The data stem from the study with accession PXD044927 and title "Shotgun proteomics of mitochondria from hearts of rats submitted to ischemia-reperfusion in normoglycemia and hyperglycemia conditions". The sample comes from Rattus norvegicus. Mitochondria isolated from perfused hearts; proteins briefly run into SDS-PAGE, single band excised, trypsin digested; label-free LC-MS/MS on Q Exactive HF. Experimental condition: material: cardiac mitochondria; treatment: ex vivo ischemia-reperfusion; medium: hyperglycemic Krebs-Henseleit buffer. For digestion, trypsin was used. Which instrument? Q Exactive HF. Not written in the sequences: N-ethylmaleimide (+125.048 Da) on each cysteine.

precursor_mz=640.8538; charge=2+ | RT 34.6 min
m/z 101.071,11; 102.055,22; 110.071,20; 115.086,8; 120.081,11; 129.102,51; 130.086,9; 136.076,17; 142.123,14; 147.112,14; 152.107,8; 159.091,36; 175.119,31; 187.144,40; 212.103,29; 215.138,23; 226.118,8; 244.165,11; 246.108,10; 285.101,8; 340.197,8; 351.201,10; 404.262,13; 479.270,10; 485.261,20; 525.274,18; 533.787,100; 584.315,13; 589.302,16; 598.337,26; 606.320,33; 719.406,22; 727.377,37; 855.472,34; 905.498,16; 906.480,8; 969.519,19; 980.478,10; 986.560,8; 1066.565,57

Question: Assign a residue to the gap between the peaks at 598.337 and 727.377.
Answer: The residue matching the gap of 129.040 is glutamate (E), residue mass 129.043.

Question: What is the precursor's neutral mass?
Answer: With 1.00728 as the proton mass, (m/z − 1.00728) × 2 = 1279.693 Da.

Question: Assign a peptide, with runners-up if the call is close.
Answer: LTPNKEYIFR
Chance of being right: 99%
Lower-ranked matches: n/a

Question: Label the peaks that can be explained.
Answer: 533.79 (y8²⁺); 1066.57 (y8); 187.14 (a2); 727.38 (y5); 855.47 (y6); 175.12 (y1); 212.10 (PN internal); 598.34 (y4); 215.14 (b2); 102.06 (imm. E); 485.26 (y7²⁺); 969.52 (y7); 525.27 (y8-NH3²⁺); 136.08 (imm. Y); 584.32 (y9²⁺); 120.08 (imm. F); 340.20 (PNK internal)

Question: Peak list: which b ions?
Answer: b2.

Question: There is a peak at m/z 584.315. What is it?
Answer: That's y9²⁺ at m/z 584.315, in other words the last 9 residues (TPNKEYIFR), charge 2+.

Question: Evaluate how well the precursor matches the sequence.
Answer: Compared with the calculated m/z (640.8535), the error amounts to +0.4 ppm.